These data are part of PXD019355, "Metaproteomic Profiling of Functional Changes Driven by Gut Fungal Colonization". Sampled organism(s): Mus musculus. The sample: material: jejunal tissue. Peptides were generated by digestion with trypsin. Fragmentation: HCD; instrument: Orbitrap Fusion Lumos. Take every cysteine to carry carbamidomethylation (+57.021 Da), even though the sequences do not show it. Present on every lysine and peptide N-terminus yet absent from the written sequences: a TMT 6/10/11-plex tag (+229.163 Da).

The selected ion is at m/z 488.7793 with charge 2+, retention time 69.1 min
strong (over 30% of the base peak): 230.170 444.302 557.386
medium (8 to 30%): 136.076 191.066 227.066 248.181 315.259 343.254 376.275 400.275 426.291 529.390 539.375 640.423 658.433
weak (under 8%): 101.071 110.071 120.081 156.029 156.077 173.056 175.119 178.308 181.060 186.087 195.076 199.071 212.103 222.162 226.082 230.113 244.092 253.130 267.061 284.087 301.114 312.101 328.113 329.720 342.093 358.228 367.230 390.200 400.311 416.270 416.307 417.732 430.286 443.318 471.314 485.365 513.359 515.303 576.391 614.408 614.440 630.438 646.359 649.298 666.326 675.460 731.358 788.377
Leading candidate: LTITQDG
Match confidence: highly likely
Chemical formula: C39[13C]4H74N9[15N]O15 | Calculated mass: 975.5440 Da | Error: +0.1 ppm | Explained intensity: 61% | Backbone bonds with an ion: 5 of 6 | Source protein: Fatty acid-binding protein, intestinal (Fabp2, P55050) | Position in protein: 39-45 | Observed mass: 975.544 Da | Cleavage: one end was not made by the enzyme | Order taken from the database: D6-G7
Peaks accounted for: 191.07 = y2, 343.25 = b1, 444.30 = b2, 557.39 = b3, 658.43 = b4, 173.06 = y2-H2O, 301.11 = y3-H2O, 426.29 = b2-H2O, 539.38 = b3-H2O, 640.42 = b4-H2O, 315.26 = a1, 416.31 = a2, 529.39 = a3, 630.44 = a4, 212.10 = internal-TQ-H2O, 230.11 = internal-TQ, 244.09 = internal-QD, 101.07 = immonium Q, 230.17 = intact tag